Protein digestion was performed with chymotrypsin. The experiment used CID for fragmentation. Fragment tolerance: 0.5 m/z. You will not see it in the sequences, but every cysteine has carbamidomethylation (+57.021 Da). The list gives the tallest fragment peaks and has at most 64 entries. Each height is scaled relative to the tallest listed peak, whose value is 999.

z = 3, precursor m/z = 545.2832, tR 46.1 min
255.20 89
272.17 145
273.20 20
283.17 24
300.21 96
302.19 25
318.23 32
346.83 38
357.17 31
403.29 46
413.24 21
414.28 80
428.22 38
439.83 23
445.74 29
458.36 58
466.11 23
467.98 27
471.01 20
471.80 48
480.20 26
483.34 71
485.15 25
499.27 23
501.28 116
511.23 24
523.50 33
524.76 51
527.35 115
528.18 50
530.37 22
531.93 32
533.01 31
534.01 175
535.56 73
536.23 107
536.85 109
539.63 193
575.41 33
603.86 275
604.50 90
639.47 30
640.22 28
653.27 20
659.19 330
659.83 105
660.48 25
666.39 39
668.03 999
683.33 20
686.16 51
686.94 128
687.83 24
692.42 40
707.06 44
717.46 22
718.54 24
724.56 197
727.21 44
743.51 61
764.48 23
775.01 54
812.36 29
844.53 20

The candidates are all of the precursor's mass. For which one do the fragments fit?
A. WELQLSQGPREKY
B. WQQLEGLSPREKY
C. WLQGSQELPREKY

C fits best. A count of matched b and y ions gives 6 for A, 6 for B and 13 for C.

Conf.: 0.99
Annotation: 272.17: a2, 300.21: b2, 428.22: b3, 539.63: precursor-H2O+++, 603.86: y10++, 659.19: y11-H2O++ or y11-NH3++, 668.03: y11++, 692.42: y5, 724.56: y12++